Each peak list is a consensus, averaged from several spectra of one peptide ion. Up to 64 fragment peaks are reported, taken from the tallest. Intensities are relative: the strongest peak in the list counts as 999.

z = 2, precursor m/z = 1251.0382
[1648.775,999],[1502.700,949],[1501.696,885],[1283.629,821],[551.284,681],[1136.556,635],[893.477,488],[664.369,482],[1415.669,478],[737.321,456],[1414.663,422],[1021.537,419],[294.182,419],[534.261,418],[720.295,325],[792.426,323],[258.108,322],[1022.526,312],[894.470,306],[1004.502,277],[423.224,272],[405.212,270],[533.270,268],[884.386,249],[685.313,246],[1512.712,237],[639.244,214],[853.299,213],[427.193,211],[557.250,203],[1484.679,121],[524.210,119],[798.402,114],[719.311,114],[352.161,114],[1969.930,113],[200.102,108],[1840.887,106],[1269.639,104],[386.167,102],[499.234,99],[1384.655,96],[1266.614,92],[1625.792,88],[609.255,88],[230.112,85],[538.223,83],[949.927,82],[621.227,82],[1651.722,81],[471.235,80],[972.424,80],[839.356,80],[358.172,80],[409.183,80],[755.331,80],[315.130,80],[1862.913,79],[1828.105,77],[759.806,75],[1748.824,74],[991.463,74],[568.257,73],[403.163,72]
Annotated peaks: 1648.775 y13, 1502.700 y12 M+1, 1501.696 y12, 1283.629 y10, 551.284 y4, 1136.556 y9, 893.477 y7, 664.369 y5, 1415.669 y11 M+1, 1414.663 y11, 1021.537 y8, 294.182 y2, 534.261 y4-NH3, 792.426 y6, 258.108 QE internal, 1022.526 y8 M+1, 894.470 y7 M+1, 1004.502 y8-NH3, 423.224 y3, 405.212 y3-H2O, 533.270 y4-H2O, 853.299 b9, 1484.679 y12-NH3, 200.102 b3, 386.167 b5, 1266.614 y10-NH3, 230.112 QT internal, 358.172 a5, 755.331 b9-H3PO4, 315.130 GAEG internal
Ranking:
#1 AGAEGSS(ph)NVFSMFDQTQIQEFK (about even, 55%)
#2 AGAEGS(ph)SNVFSMFDQTQIQEFK (about even, 45%)
Positional isomers that this scan does not fully resolve.
Taxon: Mus musculus

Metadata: The sample analysed here came from Mus musculus. Fragmentation was carried out by HCD.